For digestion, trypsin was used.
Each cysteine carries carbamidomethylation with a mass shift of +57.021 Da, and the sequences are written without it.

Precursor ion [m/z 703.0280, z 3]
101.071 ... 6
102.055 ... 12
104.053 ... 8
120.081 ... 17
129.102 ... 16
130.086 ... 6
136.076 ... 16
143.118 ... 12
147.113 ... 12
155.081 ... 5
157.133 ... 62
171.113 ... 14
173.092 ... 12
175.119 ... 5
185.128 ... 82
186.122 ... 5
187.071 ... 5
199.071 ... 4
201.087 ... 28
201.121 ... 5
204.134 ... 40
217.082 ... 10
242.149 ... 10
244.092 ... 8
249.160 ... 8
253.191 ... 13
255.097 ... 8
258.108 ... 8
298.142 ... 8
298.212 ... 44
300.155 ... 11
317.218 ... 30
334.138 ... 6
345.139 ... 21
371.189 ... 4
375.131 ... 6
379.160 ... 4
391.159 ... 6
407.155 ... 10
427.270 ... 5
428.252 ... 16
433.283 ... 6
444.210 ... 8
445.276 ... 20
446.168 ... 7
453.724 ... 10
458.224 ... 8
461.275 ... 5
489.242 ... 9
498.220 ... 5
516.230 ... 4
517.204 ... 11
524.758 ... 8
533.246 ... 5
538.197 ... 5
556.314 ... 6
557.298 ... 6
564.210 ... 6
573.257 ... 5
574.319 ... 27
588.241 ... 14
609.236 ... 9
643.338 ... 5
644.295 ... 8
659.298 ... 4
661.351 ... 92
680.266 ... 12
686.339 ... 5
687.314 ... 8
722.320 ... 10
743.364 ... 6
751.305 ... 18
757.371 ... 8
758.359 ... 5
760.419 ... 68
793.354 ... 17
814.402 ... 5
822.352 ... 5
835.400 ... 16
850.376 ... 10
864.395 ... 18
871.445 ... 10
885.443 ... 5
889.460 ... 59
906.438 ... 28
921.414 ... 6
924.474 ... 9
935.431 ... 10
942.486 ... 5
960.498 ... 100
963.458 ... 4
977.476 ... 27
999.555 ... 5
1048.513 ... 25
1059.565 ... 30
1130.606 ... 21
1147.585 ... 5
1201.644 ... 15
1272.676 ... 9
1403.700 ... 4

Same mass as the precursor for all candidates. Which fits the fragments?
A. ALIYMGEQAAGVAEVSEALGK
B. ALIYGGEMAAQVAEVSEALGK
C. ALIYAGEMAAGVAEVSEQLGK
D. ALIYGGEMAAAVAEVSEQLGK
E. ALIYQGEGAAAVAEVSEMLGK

D - ALIYGGEMAAAVAEVSEQLGK. Matched fragment ions of the b and y series: 12 for A, 13 for B, 15 for C, 21 for D and 6 for E.

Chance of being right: 0.99
Marked peaks: imm(Q) at 101.071; imm(E) at 102.055; imm(M) at 104.053; y1-H2O at 129.102; y1-NH3 at 130.086; imm(Y) at 136.076; int AV-CO at 143.118; y1 at 147.113; a2 at 157.133; int AV at 171.113; int AE-CO at 173.092; b2 at 185.128; y2-H2O at 186.122; int GE at 187.071; int SE-H2O at 199.071; int AE at 201.087; y2 at 204.134; int SE at 217.082; int QL at 242.149; int GGE at 244.092; int EQ at 258.108; b3 at 298.212; int VAE at 300.155; y3 at 317.218; int SEQ at 345.139; int EQL at 371.189; int GGEM at 375.131; int YGGE at 407.155; y4-NH3 at 428.252; a4 at 433.283; int VSEQ at 444.210; y4 at 445.276; int SEQL at 458.224; b4 at 461.275; y5-H2O at 556.314; y5 at 574.319; y6-H2O at 643.338; y6 at 661.351; y7 at 760.419; b8 at 835.400; y8-H2O at 871.445; y8 at 889.460; b9 at 906.438; y9-H2O at 942.486; y9 at 960.498; b10 at 977.476; b11 at 1048.513; y10 at 1059.565; y11 at 1130.606; b12 at 1147.585; y12 at 1201.644; y13 at 1272.676